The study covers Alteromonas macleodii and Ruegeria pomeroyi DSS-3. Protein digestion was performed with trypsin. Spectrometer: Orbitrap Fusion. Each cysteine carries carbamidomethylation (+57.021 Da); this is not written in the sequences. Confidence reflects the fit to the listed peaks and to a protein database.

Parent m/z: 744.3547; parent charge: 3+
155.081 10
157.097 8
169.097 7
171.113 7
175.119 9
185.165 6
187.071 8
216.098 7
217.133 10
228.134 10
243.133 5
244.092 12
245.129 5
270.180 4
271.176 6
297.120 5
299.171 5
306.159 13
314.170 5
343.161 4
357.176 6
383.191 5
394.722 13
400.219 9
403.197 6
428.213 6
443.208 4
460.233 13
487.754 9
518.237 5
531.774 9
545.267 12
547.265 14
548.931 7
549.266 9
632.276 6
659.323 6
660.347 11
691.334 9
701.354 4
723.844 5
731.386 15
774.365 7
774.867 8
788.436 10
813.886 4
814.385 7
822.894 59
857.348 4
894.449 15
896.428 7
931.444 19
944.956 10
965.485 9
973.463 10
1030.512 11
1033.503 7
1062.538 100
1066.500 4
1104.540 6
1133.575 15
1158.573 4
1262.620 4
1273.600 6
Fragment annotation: 157.097: b2, 175.119: y1, 244.092: internal GEG, 343.161: b4, 394.722: y7²⁺, 487.754: y9²⁺, 545.267: y10²⁺, 659.323: y12²⁺, 723.844: y13²⁺, 774.365: y14²⁺, 774.867: y14²⁺ 13C, 788.436: y7, 813.886: y15-H2O²⁺, 814.385: y15-NH3²⁺, 822.894: y15²⁺, 896.428: y16²⁺, 944.956: y17²⁺, 973.463: y18²⁺, 1066.500: y20²⁺
Best hit: VGEGPFPTELDDADGERLGTR
Certainty: 99%
Also possible: none
Formula: C94H147N27O36 | Theoretical neutral mass: 2230.0502 Da | Mass error: -3.6 ppm | Bond coverage: 13 of 20 | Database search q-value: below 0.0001 | Source protein: Adenylosuccinate synthetase (purA, Q5LTU4) | Order not fixed by the main ion series: L10-D11, A13-D14, G15-T20
Further peaks fit a co-eluting peptide: SQDGAVWLNPDMR [z=2] - 216.098: b2, 306.159: y2, 518.237: y4, 931.444: y7, 1030.512: y8, 1158.573: y10, 1273.600: y11